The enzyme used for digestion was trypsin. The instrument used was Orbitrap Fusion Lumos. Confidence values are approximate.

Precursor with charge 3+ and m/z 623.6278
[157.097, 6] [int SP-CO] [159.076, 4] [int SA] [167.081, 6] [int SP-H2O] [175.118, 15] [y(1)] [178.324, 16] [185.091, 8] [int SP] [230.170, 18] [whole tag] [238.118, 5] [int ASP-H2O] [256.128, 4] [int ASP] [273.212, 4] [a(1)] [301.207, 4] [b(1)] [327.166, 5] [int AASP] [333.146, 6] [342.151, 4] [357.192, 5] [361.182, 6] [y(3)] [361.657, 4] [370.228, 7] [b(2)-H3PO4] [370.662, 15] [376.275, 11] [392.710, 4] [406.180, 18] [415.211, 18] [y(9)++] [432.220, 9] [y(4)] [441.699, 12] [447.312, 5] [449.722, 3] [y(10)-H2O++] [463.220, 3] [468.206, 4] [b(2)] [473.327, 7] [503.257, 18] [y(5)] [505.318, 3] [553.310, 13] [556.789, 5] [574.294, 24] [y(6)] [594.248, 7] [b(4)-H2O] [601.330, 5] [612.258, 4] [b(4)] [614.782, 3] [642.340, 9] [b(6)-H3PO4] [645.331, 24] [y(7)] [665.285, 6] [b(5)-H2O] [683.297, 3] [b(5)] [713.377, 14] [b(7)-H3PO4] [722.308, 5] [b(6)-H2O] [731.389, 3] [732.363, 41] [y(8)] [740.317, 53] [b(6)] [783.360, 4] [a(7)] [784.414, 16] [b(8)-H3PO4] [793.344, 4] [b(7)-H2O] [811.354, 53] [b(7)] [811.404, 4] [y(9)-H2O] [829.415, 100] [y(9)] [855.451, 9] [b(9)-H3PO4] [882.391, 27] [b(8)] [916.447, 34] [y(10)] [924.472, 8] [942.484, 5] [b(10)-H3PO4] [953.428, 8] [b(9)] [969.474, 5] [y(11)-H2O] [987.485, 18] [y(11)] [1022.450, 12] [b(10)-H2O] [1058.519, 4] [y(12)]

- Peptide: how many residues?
  A total of 19 residues.

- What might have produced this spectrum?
  [+229.1629]-AS[+79.9663]GSAGAAASPSAAAAGER
Assignment confidence: 99%

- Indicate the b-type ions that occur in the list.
  b1, b2, b4, b5, b6, b7, b8 and b9.

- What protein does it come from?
  Stromal interaction molecule 2 (Stim2, P83093), residues 27 to 45.

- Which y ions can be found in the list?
  y1, y3, y4, y5, y6, y7, y8, y9, y10, y11 and y12.

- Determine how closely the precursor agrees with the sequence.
  The calculated m/z equals 623.6282; accordingly, the error equals -0.7 ppm.